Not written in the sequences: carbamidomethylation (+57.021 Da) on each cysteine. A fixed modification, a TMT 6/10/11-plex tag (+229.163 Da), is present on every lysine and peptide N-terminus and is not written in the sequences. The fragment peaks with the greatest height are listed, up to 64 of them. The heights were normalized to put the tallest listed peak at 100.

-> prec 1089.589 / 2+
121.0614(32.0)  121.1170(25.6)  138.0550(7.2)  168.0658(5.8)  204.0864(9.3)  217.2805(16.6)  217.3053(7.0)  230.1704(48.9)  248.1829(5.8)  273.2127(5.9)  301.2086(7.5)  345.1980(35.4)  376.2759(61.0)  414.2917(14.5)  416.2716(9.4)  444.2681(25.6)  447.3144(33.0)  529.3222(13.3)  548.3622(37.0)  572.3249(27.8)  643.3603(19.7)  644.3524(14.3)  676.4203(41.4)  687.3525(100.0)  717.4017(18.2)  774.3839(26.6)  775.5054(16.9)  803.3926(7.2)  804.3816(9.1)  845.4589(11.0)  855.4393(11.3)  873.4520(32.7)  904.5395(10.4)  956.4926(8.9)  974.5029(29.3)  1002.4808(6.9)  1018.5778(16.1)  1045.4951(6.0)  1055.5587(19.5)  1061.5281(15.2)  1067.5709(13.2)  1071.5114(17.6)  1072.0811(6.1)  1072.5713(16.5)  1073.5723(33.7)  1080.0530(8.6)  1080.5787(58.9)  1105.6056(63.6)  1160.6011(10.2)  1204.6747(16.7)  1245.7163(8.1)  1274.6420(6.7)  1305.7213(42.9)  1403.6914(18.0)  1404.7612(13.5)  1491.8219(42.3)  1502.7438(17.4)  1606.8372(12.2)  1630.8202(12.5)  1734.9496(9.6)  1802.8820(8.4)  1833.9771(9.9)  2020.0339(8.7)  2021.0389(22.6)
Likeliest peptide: DVQDSVTVSNEVQTAK
Confidence: very high, 99%
Lower-ranked matches: none
Modified residues: only the fixed ones | Chemical formula: C86[13C]8H158N22[15N]2O34 | Theoretical neutral mass: 2177.1581 Da | Intensity explained: 71% | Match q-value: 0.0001 | Observed mass: 2177.163 Da | Stretches of unproven order: none
Fragment ions: 230.1704 = cleaved tag, 345.1980 = b1, 376.2759 = y1, 416.2716 = a2, 444.2681 = b2, 447.3144 = y2, 548.3622 = y3, 572.3249 = b3, 676.4203 = y4, 687.3525 = b4, 774.3839 = b5, 845.4589 = a6, 855.4393 = b6-H2O, 873.4520 = b6, 904.5395 = y6, 956.4926 = b7-H2O, 974.5029 = b7, 1018.5778 = y7, 1055.5587 = b8-H2O, 1073.5723 = b8, 1080.5787 = p-H2O++, 1105.6056 = y8, 1160.6011 = b9, 1204.6747 = y9, 1274.6420 = b10, 1305.7213 = y10, 1403.6914 = b11, 1491.8219 = y12, 1502.7438 = b12, 1606.8372 = y13, 1630.8202 = b13, 1802.8820 = b15, 1833.9771 = y15

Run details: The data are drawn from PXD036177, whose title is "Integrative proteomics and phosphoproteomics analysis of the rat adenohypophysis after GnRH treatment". Species of origin: Rattus norvegicus. The sample: material: adenohypophysis; multiplexed conditions: negative control and GnRH (gonadorelin) treated. Digestion enzyme: trypsin. These are HCD spectra acquired on Q Exactive HF.